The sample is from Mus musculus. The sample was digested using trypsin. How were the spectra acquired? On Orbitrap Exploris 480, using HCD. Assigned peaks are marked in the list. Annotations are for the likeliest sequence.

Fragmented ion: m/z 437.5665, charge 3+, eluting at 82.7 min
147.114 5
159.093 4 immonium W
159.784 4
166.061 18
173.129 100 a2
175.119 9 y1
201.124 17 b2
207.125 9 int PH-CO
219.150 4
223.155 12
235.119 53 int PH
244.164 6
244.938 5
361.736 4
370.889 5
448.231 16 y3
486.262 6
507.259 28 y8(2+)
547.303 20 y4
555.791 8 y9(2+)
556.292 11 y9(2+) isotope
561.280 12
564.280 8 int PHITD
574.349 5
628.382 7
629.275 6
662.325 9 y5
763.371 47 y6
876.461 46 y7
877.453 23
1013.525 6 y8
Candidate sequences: {"SLPHITDVSWR": "99%"}
Mods: none
Monoisotopic mass: 1309.6779 Da
Error: -0.2 ppm
Cleavages seen: 8 of 10
Neutral mass: 1309.678 Da
Order taken from the database: S1-L2, S9-W10